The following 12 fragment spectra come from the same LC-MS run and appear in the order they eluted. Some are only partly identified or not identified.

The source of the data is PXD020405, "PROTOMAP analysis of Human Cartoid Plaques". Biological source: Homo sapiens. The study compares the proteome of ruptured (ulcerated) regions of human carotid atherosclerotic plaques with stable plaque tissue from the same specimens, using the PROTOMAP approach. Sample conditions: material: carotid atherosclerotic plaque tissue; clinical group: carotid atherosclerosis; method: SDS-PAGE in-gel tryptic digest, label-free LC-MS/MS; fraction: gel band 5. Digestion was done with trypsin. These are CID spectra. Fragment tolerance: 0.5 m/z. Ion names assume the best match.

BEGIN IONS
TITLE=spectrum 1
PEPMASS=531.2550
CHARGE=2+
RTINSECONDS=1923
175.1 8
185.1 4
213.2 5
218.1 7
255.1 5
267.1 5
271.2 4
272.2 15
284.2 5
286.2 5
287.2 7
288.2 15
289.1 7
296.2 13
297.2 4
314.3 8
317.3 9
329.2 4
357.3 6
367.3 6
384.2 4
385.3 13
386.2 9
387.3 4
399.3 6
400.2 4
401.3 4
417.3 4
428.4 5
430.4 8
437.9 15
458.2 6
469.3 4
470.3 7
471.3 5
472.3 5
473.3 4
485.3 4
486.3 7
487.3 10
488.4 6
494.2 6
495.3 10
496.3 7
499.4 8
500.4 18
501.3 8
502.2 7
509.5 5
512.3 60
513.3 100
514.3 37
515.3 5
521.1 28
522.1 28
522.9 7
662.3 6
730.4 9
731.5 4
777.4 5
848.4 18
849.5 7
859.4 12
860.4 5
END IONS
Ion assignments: 272.2: y2 +PR, 386.2: y3 +N, 499.4: y4 +L, 730.4: y6 +GC(+71.04), 859.4: y7 +E, 430.4: y7^2, 255.1: y2-17, 185.1: b2-18, 175.1: y1 or a2, 731.5: y6 13C, 860.4: y7 13C
Proposed peptide: TTEGC(+71.04)LNPR (0.70)

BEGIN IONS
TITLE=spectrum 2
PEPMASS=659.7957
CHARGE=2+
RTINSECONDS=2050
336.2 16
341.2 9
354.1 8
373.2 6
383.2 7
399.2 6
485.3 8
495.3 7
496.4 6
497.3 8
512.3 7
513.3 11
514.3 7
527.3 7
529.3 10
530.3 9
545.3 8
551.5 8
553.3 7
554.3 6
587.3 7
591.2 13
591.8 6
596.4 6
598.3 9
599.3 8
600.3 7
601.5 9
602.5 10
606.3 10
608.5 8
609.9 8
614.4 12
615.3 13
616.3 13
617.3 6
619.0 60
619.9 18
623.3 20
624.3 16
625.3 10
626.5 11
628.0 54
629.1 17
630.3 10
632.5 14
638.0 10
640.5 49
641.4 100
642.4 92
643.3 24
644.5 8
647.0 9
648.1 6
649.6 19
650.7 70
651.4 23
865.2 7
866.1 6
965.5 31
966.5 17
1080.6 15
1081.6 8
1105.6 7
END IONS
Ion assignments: 965.5: y7, 1080.6: y8 +N(+0.98), 591.2: y9^2 +T, 354.1: b3 +HTN(+0.98), 336.2: b3-18, 650.7: precursor-18^2, 966.5: y7 13C, 1081.6: y8 13C
Proposed peptide: HTN(+0.98)YTM(+15.99)EHIR (0.30)

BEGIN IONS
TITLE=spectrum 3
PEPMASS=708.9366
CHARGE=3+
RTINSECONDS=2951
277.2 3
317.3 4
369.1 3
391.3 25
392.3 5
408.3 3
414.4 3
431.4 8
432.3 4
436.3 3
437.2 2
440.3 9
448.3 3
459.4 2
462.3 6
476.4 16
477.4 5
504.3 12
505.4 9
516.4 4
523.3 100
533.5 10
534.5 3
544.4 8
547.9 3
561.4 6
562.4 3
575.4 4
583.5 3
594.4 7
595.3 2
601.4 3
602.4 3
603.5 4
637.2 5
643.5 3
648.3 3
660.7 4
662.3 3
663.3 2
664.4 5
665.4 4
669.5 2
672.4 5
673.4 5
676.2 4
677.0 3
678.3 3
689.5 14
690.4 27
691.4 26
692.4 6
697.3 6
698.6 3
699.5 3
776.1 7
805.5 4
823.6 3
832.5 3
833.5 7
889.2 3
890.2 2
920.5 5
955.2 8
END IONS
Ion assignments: 462.3: y4, 690.4: y6 +DI, 805.5: y7 +D, 920.5: y8 +D, 955.2: y17^2
Proposed peptide: DTDQDGRGDAC(+71.04)DDDIDGDR (0.85)
Modifications: propionamide on C11; Precursor mass error: -2.6 ppm; Bonds covered: 5 of 18; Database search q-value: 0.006

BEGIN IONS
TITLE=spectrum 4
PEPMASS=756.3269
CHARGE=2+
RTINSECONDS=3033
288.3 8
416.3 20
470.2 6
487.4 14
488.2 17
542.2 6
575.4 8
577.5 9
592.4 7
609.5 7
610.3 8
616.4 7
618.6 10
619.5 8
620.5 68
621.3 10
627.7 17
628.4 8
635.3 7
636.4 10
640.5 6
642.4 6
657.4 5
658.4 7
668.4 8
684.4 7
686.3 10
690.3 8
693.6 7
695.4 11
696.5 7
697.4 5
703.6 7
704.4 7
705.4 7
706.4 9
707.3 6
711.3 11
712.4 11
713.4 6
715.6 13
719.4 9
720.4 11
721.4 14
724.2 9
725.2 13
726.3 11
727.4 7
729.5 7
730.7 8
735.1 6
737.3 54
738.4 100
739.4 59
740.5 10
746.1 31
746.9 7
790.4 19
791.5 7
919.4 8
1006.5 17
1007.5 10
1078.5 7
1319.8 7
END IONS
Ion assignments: 288.3: y2 +LR, 416.3: y4 +GA, 487.4: y5 +A, 790.4: y7 +C(+57.02)E(+14.02), 919.4: y8 +E, 1006.5: y9 +S, 577.5: y10^2 +M(+15.99), 470.2: y5-17, 488.2: b4-18, 575.4: b5-18, 704.4: b6-18, 705.4: b6-17, 1078.5: b9-18, 791.5: y7 13C, 1007.5: y9 13C
Proposed peptide: EQTM(+15.99)SEC(+57.02)E(+14.02)AGALR (0.80) or EQTM(+15.99)SE(+14.02)C(+57.02)EAGALR (0.10)
The peaks do not settle the modification site.

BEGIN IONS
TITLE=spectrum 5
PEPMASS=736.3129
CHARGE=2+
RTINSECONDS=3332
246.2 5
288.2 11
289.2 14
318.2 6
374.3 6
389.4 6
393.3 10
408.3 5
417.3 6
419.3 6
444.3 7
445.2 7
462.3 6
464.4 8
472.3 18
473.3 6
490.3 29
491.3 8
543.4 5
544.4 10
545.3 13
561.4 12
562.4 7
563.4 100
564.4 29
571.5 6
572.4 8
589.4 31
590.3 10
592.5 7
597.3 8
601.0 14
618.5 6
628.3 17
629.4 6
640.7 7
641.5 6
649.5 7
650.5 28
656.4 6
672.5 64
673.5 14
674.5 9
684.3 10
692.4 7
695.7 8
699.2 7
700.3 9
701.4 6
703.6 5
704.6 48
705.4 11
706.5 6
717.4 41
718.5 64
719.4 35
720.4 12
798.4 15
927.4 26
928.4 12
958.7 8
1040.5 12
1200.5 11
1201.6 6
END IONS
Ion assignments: 597.3: y4, 684.3: y5 +S, 798.4: y6 +N, 927.4: y7 +E, 464.4: y7^2, 1040.5: y8 +I, 1200.5: y9 +C(+57.02), 601.0: y9^2, 650.5: y10^2 +V, 545.3: b5, 419.3: y3-18, 656.4: b6-18, 928.4: y7 13C, 1201.6: y9 13C
Proposed peptide: TAVC(+57.02)IENSC(+57.02)M(+15.99)E(+14.02)K (0.40)

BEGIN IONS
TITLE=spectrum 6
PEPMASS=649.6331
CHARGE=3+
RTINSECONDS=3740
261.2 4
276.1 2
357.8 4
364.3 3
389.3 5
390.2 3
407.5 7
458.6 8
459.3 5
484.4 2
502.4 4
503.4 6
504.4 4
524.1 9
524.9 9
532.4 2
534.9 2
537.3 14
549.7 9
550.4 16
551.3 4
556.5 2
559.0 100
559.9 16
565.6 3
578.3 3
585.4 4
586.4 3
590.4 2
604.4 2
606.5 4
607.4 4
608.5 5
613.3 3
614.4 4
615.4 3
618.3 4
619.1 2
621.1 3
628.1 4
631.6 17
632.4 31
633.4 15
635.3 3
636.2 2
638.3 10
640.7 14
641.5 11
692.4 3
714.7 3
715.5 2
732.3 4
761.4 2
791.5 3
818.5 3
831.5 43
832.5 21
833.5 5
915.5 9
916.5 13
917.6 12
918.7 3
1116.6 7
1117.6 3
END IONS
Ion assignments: 389.3: y3 +VDR, 633.4: y5 +ED, 761.4: y6 +Q, 818.5: y7 +G, 1116.6: y10 +PNS, 559.0: y10^2, 608.5: y11^2 +V, 532.4: b4, 631.6: b5 +V, 732.3: b6 +T, 831.5: b7 +V, 613.3: b5-18, 832.5: b7 13C, 1117.6: y10 13C
Proposed peptide: KDNC(+71.04)VTVPNSGQEDVDR (0.70)

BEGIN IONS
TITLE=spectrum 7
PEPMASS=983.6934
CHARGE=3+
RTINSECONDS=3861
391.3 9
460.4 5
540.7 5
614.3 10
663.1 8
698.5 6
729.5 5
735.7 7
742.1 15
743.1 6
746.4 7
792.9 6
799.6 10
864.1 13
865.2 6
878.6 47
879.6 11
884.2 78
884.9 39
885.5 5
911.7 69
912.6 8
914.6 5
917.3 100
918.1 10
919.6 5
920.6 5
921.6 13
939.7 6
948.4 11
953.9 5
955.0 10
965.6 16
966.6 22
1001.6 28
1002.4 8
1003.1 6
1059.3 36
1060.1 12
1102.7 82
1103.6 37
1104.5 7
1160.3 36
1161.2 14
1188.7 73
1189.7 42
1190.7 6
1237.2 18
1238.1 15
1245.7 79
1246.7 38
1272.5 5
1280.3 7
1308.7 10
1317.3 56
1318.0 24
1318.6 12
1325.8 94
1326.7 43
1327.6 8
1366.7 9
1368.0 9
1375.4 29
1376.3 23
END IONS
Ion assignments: none
Proposed peptide: no peptide assigned

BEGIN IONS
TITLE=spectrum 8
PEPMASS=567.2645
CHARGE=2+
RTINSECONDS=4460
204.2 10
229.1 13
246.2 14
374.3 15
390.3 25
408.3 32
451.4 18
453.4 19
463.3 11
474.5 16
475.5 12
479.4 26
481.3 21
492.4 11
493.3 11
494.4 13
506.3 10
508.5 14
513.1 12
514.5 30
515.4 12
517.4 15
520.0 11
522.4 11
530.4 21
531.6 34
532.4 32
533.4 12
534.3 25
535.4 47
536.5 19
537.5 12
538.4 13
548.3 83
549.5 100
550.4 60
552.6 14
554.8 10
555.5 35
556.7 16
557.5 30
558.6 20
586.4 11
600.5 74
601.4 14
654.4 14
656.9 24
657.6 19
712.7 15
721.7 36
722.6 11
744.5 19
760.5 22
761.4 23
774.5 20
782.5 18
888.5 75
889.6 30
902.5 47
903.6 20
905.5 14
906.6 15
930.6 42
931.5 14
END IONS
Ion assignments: 390.3: y3 +WGK, 600.5: y5 +PL, 774.5: y6 +C(+71.04), 902.5: y8 +GA, 534.3: b5, 744.5: b7 +PL, 930.6: b8 +W, 204.2: y2 or a2, 601.4: y5 13C, 903.6: y8 13C, 931.5: b8 13C
Proposed peptide: AC(+57.02)GAC(+71.04)PLWGK (0.70)

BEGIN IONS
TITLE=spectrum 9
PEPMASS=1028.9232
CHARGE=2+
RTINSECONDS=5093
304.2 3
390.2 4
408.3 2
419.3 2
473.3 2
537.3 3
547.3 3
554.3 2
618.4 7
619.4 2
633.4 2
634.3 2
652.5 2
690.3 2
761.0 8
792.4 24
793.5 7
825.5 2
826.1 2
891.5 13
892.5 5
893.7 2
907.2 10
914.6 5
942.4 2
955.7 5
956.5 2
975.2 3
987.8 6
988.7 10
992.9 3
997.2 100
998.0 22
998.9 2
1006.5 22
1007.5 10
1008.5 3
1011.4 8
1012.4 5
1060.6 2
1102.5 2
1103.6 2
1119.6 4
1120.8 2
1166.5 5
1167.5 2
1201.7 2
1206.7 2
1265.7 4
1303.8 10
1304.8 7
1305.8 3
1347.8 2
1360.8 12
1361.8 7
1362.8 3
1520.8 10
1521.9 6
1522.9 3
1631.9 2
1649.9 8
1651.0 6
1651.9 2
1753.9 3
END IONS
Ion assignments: 304.2: y2 +ER, 419.3: y3 +D, 547.3: y4 +Q, 618.4: y5 +A, 792.4: y6 +C(+71.04), 891.5: y7 +V, 1006.5: y8 +D, 1119.6: y9 +L, 1303.8: y11 +PS, 1360.8: y12 +G, 1520.8: y13 +C(+57.02), 761.0: y13^2, 1649.9: y14 +E, 907.2: y15^2 +Y, 955.7: y16^2 +P, 408.3: b3 +M(+15.99)PY, 537.3: b4 +E, 1166.5: b10, 1265.7: b11 +V, 1753.9: b15, 988.7: y8-18, 1631.9: y14-18, 390.2: b3-18, 619.4: y5 13C, 793.5: y6 13C, 892.5: y7 13C, 1007.5: y8 13C, 1120.8: y9 13C, 1167.5: b10 13C, 1304.8: y11 13C, 1361.8: y12 13C, 1521.9: y13 13C, 1651.0: y14 13C
Proposed peptide: M(+15.99)PYEC(+57.02)GPSLDVC(+71.04)AQDER (0.85) or MP(+15.99)YEC(+57.02)GPSLDVC(+71.04)AQDER (0.05)
The peaks do not settle the modification site.
Modifications: oxidation on M1, carbamidomethylation on C5 and propionamide on C12; Precursor mass error: -0.9 ppm; Bonds covered: 14 of 16; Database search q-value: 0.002

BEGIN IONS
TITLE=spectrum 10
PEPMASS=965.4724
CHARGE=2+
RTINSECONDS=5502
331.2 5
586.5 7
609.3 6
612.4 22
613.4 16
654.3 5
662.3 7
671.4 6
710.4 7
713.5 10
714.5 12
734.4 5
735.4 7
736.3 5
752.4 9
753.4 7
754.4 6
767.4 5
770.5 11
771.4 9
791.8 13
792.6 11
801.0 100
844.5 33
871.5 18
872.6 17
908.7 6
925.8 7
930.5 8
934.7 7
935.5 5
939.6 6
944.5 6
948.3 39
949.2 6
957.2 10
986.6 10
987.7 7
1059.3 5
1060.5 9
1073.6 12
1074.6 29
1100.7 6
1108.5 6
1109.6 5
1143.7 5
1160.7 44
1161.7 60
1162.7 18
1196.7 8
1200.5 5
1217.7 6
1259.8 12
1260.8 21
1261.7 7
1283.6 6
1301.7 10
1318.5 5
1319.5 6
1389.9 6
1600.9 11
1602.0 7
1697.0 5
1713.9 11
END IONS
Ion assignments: 331.2: y3 +IAK, 612.4: y6 +PLA, 713.5: y7 +T, 871.5: y9 +GT, 986.6: y10 +D, 1073.6: y11 +S, 1160.7: y12 +S, 1259.8: y13 +V, 1600.9: y16 +PN(+0.98)E, 801.0: y16^2, 844.5: y17^2 +S, 908.7: y19^2 +GA, 671.4: b7, 770.5: b8 +V, 944.5: b10 +SS, 1059.3: b11 +D, 1217.7: b13 +GT, 1318.5: b14 +T, 1143.7: y12-17, 654.3: b7-17, 752.4: b8-18, 1200.5: b13-17, 1301.7: b14-17, 987.7: y10 13C, 1602.0: y16 13C
Proposed peptide: NGASPN(+0.98)EVSSDGTTPLAIAK (0.85)
Modifications: deamidation on N6; Precursor mass error: -1.3 ppm; Bonds covered: 11 of 19; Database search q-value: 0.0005

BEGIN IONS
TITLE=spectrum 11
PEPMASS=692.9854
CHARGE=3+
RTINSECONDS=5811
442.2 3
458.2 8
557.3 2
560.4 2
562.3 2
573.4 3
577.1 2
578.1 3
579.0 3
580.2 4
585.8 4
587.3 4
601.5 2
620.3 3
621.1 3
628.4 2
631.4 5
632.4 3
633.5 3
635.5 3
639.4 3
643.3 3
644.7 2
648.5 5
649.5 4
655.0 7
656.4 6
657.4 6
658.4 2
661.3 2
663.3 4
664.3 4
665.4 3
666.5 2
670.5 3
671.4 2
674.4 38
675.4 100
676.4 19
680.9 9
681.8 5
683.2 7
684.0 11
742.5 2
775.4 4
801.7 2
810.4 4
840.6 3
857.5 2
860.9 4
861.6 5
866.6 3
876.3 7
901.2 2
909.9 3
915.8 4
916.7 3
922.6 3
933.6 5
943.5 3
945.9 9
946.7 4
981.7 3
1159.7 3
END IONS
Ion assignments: none
Proposed peptide: no reliable match

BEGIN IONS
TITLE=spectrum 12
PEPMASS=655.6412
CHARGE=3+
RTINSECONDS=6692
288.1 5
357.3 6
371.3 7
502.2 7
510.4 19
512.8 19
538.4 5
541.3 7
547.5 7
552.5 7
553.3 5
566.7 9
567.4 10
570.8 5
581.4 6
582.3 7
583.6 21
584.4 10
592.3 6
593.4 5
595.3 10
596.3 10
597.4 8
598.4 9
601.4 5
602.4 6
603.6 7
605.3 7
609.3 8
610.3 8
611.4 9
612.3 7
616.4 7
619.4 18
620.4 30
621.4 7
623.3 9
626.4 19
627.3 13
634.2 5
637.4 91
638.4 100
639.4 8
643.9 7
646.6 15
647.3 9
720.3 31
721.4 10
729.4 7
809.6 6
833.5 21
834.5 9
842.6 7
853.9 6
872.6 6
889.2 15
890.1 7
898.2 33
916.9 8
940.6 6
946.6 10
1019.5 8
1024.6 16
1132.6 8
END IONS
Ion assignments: 605.3: y5, 720.3: y6 +D, 833.5: y7 +L, 946.6: y8 +I, 547.5: y9^2 +M(+15.99), 898.2: y16^2, 872.6: b9, 1019.5: b10 +M(+15.99), 510.4: b10^2, 1132.6: b11 +I, 566.7: b11^2, 623.3: b12^2 +L, 889.2: y16-18^2, 541.3: b6-18, 721.4: y6 13C, 834.5: y7 13C
Proposed peptide: AVEN(+0.98)GSEALM(+15.99)ILDDQTNK (0.80)